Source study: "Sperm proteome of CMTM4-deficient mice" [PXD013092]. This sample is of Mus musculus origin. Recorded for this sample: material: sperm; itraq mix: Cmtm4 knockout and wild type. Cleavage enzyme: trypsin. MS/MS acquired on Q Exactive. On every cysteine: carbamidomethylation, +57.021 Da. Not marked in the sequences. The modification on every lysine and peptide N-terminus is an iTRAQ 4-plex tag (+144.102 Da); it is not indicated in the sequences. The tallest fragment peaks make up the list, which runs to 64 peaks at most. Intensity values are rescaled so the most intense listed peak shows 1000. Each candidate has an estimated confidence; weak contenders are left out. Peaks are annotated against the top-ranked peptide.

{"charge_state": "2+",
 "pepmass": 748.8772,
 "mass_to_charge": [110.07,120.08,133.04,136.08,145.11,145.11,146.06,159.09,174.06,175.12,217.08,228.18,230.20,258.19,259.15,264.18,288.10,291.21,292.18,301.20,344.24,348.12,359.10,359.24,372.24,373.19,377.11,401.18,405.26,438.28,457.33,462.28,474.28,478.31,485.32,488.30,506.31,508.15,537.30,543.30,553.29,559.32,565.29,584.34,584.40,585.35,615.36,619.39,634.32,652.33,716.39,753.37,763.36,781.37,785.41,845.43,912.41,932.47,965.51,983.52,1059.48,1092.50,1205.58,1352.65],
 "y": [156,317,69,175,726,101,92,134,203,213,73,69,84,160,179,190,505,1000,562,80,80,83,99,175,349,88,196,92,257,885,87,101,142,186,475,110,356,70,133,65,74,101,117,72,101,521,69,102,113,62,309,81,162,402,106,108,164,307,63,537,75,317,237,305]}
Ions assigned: {"291.21": "y_1", "438.28": "y_2", "585.35": "y_3", "716.39": "y_4", "845.43": "y_5", "932.47": "y_6", "1092.50": "y_7", "1205.58": "y_8", "292.18": "b_1", "405.26": "b_2", "565.29": "b_3", "652.33": "b_4", "781.37": "b_5", "912.41": "b_6", "1059.48": "b_7", "634.32": "b_4-H2O", "763.36": "b_5-H2O", "264.18": "a_1", "537.30": "a_3", "753.37": "a_5", "217.08": "int. SE", "348.12": "int. SEM", "359.10": "int. CSE-H2O", "377.11": "int. CSE", "508.15": "int. CSEM", "120.08": "imm. F", "133.04": "imm. C(cam)", "145.11": "tag ion"}
Plausible peptides:
  FLCSEMFFK: very strong, 99%
Monoisotopic mass: 1495.7447 Da | Mass error: -3.2 ppm | Intensity explained: 56% | Bond coverage: 8 of 8 | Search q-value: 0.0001 | Residues whose order the peaks leave open: none